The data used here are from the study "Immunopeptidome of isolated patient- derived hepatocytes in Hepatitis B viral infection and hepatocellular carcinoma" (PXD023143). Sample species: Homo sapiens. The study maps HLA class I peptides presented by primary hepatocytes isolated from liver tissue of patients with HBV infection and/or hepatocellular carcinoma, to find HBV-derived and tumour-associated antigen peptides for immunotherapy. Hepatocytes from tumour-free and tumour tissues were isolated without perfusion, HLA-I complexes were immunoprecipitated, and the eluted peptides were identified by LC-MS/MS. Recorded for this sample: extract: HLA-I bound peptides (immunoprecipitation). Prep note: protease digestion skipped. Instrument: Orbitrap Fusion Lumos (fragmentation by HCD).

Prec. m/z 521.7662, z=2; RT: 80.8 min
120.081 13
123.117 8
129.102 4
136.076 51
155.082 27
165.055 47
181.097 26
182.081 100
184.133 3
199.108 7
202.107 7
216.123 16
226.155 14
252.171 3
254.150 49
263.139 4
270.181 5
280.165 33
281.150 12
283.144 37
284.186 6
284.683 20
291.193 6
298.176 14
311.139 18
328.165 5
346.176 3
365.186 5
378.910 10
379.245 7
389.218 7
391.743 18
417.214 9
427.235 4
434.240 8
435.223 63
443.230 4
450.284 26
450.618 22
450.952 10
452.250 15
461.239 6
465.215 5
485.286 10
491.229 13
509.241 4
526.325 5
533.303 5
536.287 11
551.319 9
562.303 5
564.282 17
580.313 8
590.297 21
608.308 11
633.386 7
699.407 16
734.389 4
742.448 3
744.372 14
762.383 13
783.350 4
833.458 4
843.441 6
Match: YFPTVPGVY 0.99
PTMs: none; Chemical formula: C53H71N9O13; Theoretical neutral mass: 1041.5171 Da; Error: +0.7 ppm; Bond coverage: 5 of 8; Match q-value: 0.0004; Protein: Filamin-B (FLNB, O75369)
Fragment annotation:
120.081 13 imm. F
123.117 8 ?
129.102 4 ?
136.076 51 imm. Y
155.082 27 ?
165.055 47 ?
181.097 26 ?
182.081 100 y1+
184.133 3 ?
199.108 7 ?
202.107 7 ?
216.123 16 ?
226.155 14 ?
252.171 3 ?
254.150 49 int. VPG
263.139 4 y2-H2O+
270.181 5 ?
280.165 33 int. PTV-H2O
281.150 12 y2+
283.144 37 a2+
284.186 6 ?
284.683 20 ?
291.193 6 ?
298.176 14 int. PTV
311.139 18 b2+
328.165 5 int. FPT-H2O
346.176 3 int. FPT
365.186 5 ?
378.910 10 ?
379.245 7 ?
389.218 7 ?
391.743 18 ?
417.214 9 y4-H2O+
427.235 4 ?
434.240 8 ?
435.223 63 y4+
443.230 4 ?
450.284 26 ?
450.618 22 ?
450.952 10 ?
452.250 15 int. PTVPG
461.239 6 ?
465.215 5 ?
485.286 10 ?
491.229 13 b4-H2O+
509.241 4 b4+
526.325 5 ?
533.303 5 ?
536.287 11 ?
551.319 9 int. PTVPGV
562.303 5 ?
564.282 17 ?
580.313 8 a5+
590.297 21 b5-H2O+
608.308 11 b5+
633.386 7 ?
699.407 16 ?
734.389 4 a7+
742.448 3 ?
744.372 14 b7-H2O+
762.383 13 b7+
783.350 4 ?
833.458 4 ?
843.441 6 b8-H2O+